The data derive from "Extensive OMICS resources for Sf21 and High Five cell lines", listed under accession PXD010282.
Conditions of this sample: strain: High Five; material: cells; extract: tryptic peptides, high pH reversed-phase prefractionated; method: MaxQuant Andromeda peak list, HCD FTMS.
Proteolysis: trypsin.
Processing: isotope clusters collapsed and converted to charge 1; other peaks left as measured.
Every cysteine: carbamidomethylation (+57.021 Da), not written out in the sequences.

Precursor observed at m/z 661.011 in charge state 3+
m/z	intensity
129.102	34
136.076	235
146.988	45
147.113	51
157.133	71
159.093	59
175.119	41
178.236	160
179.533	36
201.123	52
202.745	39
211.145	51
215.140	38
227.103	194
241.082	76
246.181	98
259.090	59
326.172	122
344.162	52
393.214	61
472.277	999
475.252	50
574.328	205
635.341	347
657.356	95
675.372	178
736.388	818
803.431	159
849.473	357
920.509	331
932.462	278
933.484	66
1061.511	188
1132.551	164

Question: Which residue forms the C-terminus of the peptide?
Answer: The residue is lysine (K).

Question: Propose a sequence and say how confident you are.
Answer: LPYTVTQEEALTYPEVK, 0.98

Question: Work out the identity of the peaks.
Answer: 129.102: y1-H2O, 136.076: immonium Y, 147.113: y1, 201.123: int. TV, 211.145: b2, 215.140: int. LT, 227.103: int. PE, 241.082: int. EE-H2O, 246.181: y2, 259.090: int. EE, 326.172: int. PEV, 472.277: y4, 475.252: b4, 574.328: b5, 635.341: y5, 657.356: b6-H2O, 675.372: b6, 736.388: y6, 803.431: b7, 849.473: y7, 920.509: y8, 1061.511: b9, 1132.551: b10

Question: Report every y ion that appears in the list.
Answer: y1, y2, y4, y5, y6, y7 and y8.